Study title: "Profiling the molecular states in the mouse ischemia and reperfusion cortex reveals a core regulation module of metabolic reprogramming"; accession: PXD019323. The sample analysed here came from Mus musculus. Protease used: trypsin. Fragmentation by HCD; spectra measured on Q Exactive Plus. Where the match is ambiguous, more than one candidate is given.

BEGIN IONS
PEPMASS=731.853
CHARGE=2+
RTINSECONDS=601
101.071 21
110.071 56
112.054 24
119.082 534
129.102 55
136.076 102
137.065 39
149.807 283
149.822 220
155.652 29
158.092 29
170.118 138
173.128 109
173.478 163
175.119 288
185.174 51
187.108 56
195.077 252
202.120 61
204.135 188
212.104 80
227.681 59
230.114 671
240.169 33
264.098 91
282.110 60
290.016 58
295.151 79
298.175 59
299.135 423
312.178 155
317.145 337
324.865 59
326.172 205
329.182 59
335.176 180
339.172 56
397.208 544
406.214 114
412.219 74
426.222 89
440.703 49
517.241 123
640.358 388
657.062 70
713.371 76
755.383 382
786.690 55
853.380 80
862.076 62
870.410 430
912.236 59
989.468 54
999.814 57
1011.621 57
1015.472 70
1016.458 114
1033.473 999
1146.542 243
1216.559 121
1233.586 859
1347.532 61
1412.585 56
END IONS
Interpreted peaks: y1+ +R at 175.119; y2+ +H at 312.178; y3+ +N at 426.222; y4+ +K(+86.04) at 640.358; y5+ +D at 755.383; y6+ +D at 870.410; y7+ +Y at 1033.473; y7++ at 517.241; y9+ +SI at 1233.586; b2+ +TQ at 230.114; b3+ +S at 317.145; y1-NH3+ at 158.092; y2-NH3+ at 295.151; y6-NH3+ at 853.380; y7-H2O+ at 1015.472; y9-NH3+ at 1216.559; b2-H2O+ at 212.104; b3-H2O+ at 299.135; b4-H2O+ at 412.219; a2+ at 202.120; int(K(+86.04)N) at 329.182; immonium Q at 101.071; immonium H at 110.071; immonium Y at 136.076
Peptide matches:
#1 TQSIYDDK(+86.04)NHR [probable, 90%]
Modified residues: hydroxyisobutyrylation on K8 | Formula: C61H95N19O23 | Matched intensity: 56% | Bonds covered: 9 of 10 | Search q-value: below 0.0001 | Measured neutral mass: 1461.691 Da